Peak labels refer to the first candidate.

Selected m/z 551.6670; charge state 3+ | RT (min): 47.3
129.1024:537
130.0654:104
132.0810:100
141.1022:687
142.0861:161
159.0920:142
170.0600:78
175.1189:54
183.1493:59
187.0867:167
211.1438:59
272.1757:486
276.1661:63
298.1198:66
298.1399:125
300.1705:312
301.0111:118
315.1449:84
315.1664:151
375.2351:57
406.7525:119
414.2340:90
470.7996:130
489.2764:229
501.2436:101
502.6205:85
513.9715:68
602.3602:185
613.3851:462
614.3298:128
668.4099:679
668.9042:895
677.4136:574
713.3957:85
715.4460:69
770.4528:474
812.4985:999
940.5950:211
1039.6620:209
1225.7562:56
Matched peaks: y7 at 812.4985, y11-NH3^2 at 668.9042, y11-H2O^2 at 668.4099, y11^2 at 677.4136, a2 at 272.1757, y12^2 at 770.4528, y10^2 at 613.3851, b2 at 300.1705, y4 at 489.2764, y8 at 940.5950, y9 at 1039.6620, y5 at 602.3602, QK(+58.01) internal at 315.1664, W immonium at 159.0920, y8^2 at 470.7996, b4 at 614.3298, y7^2 at 406.7525, WQK(+58.01) internal at 501.2436, QK(+58.01)V internal at 414.2340, b5 at 713.3957, WQ internal at 315.1449, y6 at 715.4460, y12^3 at 513.9715, y2 at 276.1661, PL-CO internal at 183.1493, PL internal at 211.1438, y3 at 375.2351, y10 at 1225.7562, y1 at 175.1189
Proposed peptides:
- LWQK(+58.01)VKPLLNVTR (moderate, 75%)

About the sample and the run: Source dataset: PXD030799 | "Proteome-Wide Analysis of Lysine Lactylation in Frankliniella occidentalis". Organism: Frankliniella sp. BIOUG14947-G11. Whole thrips ground in liquid nitrogen, urea lysis, TCA precipitation, trypsin digestion, anti-L-lactyllysine antibody immunoaffinity enrichment; nanoLC reversed-phase C18, 60 min gradient, Orbitrap data-dependent MS/MS (HCD). Recorded for this sample: material: whole insect; extract: anti-lactyllysine immunoaffinity enrichment. Protease: trypsin. Fragment spectra were generated by HCD and measured on Q Exactive HF.